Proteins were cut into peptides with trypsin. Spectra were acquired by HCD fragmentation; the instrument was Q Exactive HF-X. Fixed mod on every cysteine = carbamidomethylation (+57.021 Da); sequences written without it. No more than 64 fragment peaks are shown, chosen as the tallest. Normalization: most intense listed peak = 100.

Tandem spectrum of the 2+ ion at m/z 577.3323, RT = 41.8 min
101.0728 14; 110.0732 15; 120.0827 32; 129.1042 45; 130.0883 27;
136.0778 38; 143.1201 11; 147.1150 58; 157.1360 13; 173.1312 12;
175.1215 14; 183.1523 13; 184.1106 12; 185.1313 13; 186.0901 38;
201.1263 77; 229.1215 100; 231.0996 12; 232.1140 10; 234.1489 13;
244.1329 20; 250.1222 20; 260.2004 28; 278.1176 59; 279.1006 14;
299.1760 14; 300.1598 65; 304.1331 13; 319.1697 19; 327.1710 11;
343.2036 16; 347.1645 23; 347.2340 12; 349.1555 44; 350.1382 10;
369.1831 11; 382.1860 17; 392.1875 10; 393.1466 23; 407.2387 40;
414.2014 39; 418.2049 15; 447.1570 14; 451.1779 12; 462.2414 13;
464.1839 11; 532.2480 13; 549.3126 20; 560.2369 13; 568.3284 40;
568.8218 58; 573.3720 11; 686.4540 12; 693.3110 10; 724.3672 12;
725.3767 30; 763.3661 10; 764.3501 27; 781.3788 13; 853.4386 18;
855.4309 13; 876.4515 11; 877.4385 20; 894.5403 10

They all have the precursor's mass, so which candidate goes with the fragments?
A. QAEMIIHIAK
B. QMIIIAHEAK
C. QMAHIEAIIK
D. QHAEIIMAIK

Option C, QMAHIEAIIK.

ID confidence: 99%
Peak assignments: 147.1150 is y1, 260.2004 is y2, 573.3720 is y5, 686.4540 is y6, 781.3788 is b7, 129.1042 is y1-H2O, 130.0883 is y1-NH3, 451.1779 is b4-NH3, 693.3110 is b6-NH3, 763.3661 is b7-H2O, 764.3501 is b7-NH3, 382.1860 is b7-H2O^2, 876.4515 is b8-H2O, 877.4385 is b8-NH3, 101.0728 is a1, 232.1140 is a2, 568.3284 is precursor-H2O^2, 568.8218 is precursor-NH3^2, 110.0732 is imm. H